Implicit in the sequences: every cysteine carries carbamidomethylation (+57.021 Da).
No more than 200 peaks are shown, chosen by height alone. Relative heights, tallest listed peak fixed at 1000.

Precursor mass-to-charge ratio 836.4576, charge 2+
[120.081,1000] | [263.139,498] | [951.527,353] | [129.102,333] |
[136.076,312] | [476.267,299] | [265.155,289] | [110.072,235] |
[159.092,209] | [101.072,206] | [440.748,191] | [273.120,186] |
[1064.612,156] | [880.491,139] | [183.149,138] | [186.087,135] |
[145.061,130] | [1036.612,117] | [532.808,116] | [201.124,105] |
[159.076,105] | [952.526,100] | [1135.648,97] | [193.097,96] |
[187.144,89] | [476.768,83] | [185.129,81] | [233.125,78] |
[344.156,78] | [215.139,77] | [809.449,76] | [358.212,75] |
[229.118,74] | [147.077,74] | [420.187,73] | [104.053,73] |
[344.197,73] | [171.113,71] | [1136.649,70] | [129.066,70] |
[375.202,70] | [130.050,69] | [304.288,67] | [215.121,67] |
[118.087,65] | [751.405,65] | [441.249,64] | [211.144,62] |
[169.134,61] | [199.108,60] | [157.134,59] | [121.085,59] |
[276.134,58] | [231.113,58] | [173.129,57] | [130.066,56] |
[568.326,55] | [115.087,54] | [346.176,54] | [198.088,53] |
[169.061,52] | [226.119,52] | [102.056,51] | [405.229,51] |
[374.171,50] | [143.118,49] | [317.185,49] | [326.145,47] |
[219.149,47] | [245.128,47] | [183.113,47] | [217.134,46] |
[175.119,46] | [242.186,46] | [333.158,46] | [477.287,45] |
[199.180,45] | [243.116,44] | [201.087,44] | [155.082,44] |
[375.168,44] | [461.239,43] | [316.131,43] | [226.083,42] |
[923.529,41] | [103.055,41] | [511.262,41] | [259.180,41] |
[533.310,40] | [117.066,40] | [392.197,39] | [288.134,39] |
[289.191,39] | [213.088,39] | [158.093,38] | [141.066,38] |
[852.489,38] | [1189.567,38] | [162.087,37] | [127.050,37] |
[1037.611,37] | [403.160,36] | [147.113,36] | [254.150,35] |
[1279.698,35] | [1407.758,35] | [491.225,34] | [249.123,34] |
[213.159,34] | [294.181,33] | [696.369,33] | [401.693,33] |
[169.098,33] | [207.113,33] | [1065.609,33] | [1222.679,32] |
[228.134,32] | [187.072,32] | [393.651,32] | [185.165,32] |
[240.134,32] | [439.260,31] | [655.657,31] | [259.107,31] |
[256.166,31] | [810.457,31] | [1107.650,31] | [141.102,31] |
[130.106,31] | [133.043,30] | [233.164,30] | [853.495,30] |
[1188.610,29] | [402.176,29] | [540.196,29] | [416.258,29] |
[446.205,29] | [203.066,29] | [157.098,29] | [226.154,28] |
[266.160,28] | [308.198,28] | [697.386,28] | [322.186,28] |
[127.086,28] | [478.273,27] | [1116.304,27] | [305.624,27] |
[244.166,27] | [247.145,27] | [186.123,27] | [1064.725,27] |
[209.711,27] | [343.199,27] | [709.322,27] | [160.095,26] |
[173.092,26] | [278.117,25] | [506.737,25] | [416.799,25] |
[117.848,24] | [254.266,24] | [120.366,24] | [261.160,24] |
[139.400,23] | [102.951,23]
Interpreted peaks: 101.072: immonium Q; 102.056: immonium E; 118.087: y1+; 120.081: immonium F; 121.085: immonium F 13C; 247.145: y2-H2O+; 256.166: internal ALA; 265.155: y2+; 266.160: y2+ 13C; 273.120: internal SGQ; 333.158: internal GQF; 343.199: internal AIAS; 344.156: internal ASGQ; 375.202: y3-H2O+; 420.187: internal SGQF; 440.748: b8++; 441.249: b8++ 13C; 476.267: b9++; 476.768: b9++ 13C; 478.273: b4-H2O+; 532.808: b10++; 533.310: b10++ 13C; 568.326: b11++; 696.369: b6+; 809.449: b7+; 810.457: b7+ 13C; 852.489: a8+; 853.495: a8+ 13C; 880.491: b8+; 923.529: a9+; 951.527: b9+; 952.526: b9+ 13C; 1036.612: a10+; 1037.611: a10+ 13C; 1064.612: b10+; 1065.609: b10+ 13C; 1107.650: a11+; 1135.648: b11+; 1136.649: b11+ 13C; 1222.679: b12+; 1279.698: b13+; 1407.758: b14+
Possible identities:
* RPIEEALAAIASGQFV, 99%
Modified residues: none
Chemical formula: C75H122N20O23
Error: +0.9 ppm
Matched intensity: 39%
Cleavages seen: 10 of 15
Cleavage: one end was not made by the enzyme

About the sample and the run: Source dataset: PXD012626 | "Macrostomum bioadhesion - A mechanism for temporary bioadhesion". Sample from Macrostomum lignano. Recorded for this sample: strain: DV1. The proteins were cleaved with trypsin. Spectra were recorded on Q Exactive using HCD fragmentation.